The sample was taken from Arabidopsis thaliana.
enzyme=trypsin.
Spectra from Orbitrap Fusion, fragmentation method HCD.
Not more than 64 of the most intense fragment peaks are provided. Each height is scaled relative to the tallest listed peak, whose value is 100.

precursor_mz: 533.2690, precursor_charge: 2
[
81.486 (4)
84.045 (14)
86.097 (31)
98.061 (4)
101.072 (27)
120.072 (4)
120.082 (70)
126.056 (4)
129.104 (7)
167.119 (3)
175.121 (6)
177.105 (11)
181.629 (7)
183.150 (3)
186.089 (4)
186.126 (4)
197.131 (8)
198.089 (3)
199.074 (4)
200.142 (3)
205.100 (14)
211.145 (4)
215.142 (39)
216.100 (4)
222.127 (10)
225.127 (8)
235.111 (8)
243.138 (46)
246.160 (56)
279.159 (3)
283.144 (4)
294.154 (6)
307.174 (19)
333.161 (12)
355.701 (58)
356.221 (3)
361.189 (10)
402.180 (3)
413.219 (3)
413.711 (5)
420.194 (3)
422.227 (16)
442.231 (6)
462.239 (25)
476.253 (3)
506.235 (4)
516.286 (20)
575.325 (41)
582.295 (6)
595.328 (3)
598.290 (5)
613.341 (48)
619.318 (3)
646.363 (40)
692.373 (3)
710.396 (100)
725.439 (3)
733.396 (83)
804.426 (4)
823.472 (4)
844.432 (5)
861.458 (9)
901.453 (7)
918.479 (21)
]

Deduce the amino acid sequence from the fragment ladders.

Precursor m/z 533.2690 at 2+ works out to 1064.523 Da neutral mass.

y ladder as read from the C-terminus, with water plus a proton (19.018) as the base:
y1 175.121: +156.103 = R
y2 246.160: +71.039 = A
y3 361.189: +115.029 = D
y4 462.239: +101.050 = T
y5 575.325: +113.086 = L/I
y6 646.363: +71.038 = A
y7 733.396: +87.033 = S
y8 861.458: +128.062 = Q
y9 918.479: +57.021 = G
Intact peptide (MH+) less the final y ion: 147.05 = F

b-ion series, N-terminus onward, starting at 1.007 (a proton):
b2 205.100: +204.093 = a gap that may be F + G (this step gives no order)
b3 333.161: +128.061 = Q
b4 420.194: +87.033 = S

So the match is FGQSALTDAR, and its mass works out to 1064.525 Da. The masses do not tell L from I, so that choice is not read from the ladders.

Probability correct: 0.99
Peak annotations:
m/z 84.045: imm(Q-NH3)
m/z 86.097: imm(L/I)
m/z 101.072: imm(Q)
m/z 120.082: imm(F)
m/z 175.121: y(1)
m/z 177.105: a(2)
m/z 186.089: int GQ
m/z 197.131: int LT-H2O
m/z 198.089: int QS-H2O
m/z 205.100: b(2)
m/z 215.142: int LT
m/z 216.100: int QS
m/z 246.160: y(2)
m/z 279.159: y(5)-H2O^2
m/z 333.161: b(3)
m/z 361.189: y(3)
m/z 402.180: b(4)-H2O
m/z 420.194: b(4)
m/z 422.227: y(8)-H2O^2
m/z 462.239: y(4)
m/z 575.325: y(5)
m/z 646.363: y(6)
m/z 733.396: y(7)
m/z 844.432: y(8)-NH3
m/z 861.458: y(8)
m/z 901.453: y(9)-NH3
m/z 918.479: y(9)